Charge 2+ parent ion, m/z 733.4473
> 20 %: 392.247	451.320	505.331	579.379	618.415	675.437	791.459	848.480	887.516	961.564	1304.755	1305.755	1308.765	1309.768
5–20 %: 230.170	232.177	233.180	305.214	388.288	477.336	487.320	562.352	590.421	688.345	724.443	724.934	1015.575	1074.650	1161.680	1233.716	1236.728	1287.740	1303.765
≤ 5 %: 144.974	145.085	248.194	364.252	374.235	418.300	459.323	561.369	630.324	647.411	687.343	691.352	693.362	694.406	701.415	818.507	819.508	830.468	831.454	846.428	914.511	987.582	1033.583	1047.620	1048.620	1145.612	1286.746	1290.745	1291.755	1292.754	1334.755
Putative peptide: [+304.2071]-SLIGPDQK[+304.2071]
Probability: 99%
Molecular formula: C53[13C]14H114N12[15N]4O19
Calculated monoisotopic mass: 1464.8797 Da
Precursor error: +0.2 ppm
Explained intensity: 58%
Species: Mus musculus
Measured neutral mass: 1464.880 Da
Fragment ions:
305.214 → intact tag
364.252 → a1
392.247 → b1
451.320 → y1
477.336 → a2
487.320 → b2-H2O
505.331 → b2
561.369 → y2-H2O
562.352 → y2-NH3
579.379 → y2
590.421 → a3
618.415 → b3
675.437 → b4
694.406 → y3
724.443 → p-H2O²⁺
724.934 → p-NH3²⁺
791.459 → y4
830.468 → y5-H2O
831.454 → y5-NH3
848.480 → y5
887.516 → b6
961.564 → y6
987.582 → a7
1015.575 → b7
1074.650 → y7

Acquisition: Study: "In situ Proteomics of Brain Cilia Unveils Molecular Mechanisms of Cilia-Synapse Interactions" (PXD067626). Organism(s): Mus musculus. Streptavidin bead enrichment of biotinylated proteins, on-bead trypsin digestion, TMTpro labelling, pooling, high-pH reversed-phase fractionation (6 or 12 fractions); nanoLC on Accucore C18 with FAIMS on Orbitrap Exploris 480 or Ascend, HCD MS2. Sample details: extract: streptavidin-enriched biotinylated proteins; fraction: fraction 7. Digest: trypsin. These are HCD spectra.